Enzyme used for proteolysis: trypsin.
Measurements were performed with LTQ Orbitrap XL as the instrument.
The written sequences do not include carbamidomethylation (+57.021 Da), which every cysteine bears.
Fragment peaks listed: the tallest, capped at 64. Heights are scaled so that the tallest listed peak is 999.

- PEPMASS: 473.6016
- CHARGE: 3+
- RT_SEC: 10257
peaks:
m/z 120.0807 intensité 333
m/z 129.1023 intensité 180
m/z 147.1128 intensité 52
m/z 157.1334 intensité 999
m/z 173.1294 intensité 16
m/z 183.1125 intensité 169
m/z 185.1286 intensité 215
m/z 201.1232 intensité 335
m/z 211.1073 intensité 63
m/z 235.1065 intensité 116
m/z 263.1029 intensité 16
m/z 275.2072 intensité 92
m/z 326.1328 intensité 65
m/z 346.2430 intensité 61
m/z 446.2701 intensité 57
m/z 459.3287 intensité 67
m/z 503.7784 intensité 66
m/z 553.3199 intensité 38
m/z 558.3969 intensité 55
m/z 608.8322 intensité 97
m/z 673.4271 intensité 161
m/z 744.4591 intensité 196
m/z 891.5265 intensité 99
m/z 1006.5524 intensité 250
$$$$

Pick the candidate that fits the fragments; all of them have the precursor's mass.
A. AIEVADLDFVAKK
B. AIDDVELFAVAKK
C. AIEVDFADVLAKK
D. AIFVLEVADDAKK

C.

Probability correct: 99%
Assignments: 120.0807 -> F immonium, 129.1023 -> y(1)-H2O, 147.1128 -> y(1), 157.1334 -> a(2), 185.1286 -> b(2), 235.1065 -> int. DF-CO, 263.1029 -> int. DF, 275.2072 -> y(2), 346.2430 -> y(3), 446.2701 -> y(8)++, 459.3287 -> y(4), 503.7784 -> y(9)++, 553.3199 -> y(10)++, 558.3969 -> y(5), 608.8322 -> y(11)-H2O++, 673.4271 -> y(6), 744.4591 -> y(7), 891.5265 -> y(8), 1006.5524 -> y(9)